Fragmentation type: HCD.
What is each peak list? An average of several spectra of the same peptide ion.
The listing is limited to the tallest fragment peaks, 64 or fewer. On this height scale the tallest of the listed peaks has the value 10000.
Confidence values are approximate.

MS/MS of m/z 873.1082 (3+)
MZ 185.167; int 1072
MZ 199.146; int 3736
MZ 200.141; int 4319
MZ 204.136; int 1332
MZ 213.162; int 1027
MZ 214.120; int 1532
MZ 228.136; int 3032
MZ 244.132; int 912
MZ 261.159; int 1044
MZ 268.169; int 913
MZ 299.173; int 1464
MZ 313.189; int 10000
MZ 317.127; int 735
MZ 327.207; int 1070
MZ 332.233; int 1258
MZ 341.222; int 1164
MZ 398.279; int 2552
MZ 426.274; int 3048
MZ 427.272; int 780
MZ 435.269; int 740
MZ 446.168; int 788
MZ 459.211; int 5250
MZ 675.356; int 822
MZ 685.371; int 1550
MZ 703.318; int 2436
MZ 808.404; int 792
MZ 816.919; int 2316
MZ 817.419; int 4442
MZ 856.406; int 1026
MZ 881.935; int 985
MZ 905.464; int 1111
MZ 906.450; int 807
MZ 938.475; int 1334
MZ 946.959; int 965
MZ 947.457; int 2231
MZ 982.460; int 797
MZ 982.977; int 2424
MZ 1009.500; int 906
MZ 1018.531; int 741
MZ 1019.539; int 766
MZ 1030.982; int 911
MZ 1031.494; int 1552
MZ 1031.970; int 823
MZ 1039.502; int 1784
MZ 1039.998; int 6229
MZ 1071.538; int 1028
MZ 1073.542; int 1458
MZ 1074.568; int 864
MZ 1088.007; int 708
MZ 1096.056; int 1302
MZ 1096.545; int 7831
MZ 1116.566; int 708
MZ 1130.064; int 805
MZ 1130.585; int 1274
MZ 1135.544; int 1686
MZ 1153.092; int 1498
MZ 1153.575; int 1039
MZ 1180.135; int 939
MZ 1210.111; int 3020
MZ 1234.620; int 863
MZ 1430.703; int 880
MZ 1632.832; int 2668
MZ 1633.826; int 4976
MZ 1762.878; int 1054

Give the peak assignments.
y2 +GK = 204.136, y3 +K = 332.233, y8 = 905.464, y14 = 1632.832, y14(2+) = 816.919, y16(2+) +ME = 946.959, y18(2+) +N(+0.98)A = 1039.998, y19(2+) +I = 1096.545, y20(2+) +I = 1153.092, y21(2+) +N = 1210.111, b2 +VV = 199.146, b3 +N = 313.189, b4 +I = 426.274, y14-NH3(2+) = 808.404, y18-H2O(2+) = 1030.982, a4 = 398.279, int NI-CO = 200.141, int VN = 214.120, int NI = 228.136, int VNI = 327.207, int NII = 341.222, b4+i = 427.272, y14(2+)+i = 817.419, y18-H2O(2+)+i = 1031.494, y20(2+)+i = 1153.575, y14+i = 1633.826

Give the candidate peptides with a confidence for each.
VVNIIN(+0.98)AMEPEMEKLSDEELKGK
Confidence: 0.99

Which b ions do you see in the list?
b2, b3 and b4.